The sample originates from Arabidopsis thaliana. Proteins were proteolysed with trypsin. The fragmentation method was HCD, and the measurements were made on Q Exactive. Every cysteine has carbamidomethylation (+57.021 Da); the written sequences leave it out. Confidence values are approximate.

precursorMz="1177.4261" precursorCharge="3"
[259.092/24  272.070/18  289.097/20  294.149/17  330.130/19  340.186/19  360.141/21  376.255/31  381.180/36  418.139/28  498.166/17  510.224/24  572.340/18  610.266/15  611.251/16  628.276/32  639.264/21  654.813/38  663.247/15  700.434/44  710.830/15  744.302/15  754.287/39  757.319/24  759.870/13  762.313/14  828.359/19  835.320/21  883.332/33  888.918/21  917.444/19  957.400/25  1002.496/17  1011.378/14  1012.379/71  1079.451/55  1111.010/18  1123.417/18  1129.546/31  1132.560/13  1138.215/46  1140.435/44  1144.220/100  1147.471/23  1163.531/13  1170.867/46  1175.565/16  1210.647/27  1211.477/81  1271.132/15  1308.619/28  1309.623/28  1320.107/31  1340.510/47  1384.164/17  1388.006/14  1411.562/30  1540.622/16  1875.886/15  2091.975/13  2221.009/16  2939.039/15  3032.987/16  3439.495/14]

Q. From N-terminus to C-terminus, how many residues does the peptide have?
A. The peptide is 29 residues long.

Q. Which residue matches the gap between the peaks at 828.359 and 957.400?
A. It works out to 129.041, which fits glutamate (E) (residue mass 129.043).

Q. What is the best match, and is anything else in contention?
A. QCEPIEAES(ph)QNT(ph)NAEEEAEAQEEDEESM(ox)K 99%

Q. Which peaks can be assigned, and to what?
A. {"259.092": "int. EE", "272.070": "b2-NH3", "289.097": "b2", "294.149": "y2", "330.130": "int. EAE", "340.186": "int. EPI", "381.180": "y3", "418.139": "b3", "498.166": "b4-NH3", "510.224": "y4", "610.266": "b5-H2O", "611.251": "b5-NH3", "628.276": "b5", "639.264": "y5", "754.287": "y6", "757.319": "b6", "828.359": "b7", "835.320": "y14^2+", "883.332": "y7", "957.400": "b8", "1012.379": "y8", "1123.417": "y9-NH3", "1140.435": "y9", "1147.471": "y10-CH4SO", "1211.477": "y10", "1340.510": "y11", "1411.562": "y12"}

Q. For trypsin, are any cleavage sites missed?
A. There are none.

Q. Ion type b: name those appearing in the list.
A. b2, b3, b5, b6, b7 and b8.

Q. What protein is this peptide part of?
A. Protein CHROMATIN REMODELING 4 (CHR4, F4KBP5), residues 2185 to 2213; it is shared, with other genes numbering 3.